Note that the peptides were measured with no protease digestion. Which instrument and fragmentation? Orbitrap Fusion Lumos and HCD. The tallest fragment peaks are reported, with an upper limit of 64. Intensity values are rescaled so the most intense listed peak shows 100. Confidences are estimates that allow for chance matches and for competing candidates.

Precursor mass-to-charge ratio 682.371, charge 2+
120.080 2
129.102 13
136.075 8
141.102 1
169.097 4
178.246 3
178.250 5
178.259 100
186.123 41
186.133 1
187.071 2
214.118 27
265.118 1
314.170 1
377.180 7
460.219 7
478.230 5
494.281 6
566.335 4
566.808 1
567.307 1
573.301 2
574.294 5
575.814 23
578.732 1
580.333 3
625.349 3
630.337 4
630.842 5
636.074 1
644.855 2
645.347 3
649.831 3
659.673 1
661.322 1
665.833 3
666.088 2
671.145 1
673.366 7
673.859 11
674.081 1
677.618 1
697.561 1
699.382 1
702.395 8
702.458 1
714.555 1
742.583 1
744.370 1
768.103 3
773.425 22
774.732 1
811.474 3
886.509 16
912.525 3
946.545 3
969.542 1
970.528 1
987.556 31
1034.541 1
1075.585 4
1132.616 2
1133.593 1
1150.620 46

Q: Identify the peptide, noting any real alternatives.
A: NVYTIAKRNVEG
Conf.: 99%

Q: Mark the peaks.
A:
136.075	imm Y
186.123	a2
187.071	y2-H2O
214.118	b2
265.118	internal YT
377.180	b3
460.219	b4-H2O
478.230	b4
494.281	y9++
566.808	y10-H2O++
567.307	y10-H2O++ iso1
573.301	b5-H2O
574.294	y5
575.814	y10++
580.333	b10++
625.349	y11++
644.855	b11++
673.366	precursor-H2O++
673.859	precursor-NH3++
702.395	y6
773.425	y7
886.509	y8
946.545	b8
969.542	y9-H2O
970.528	y9-NH3
987.556	y9
1132.616	y10-H2O
1133.593	y10-NH3
1150.620	y10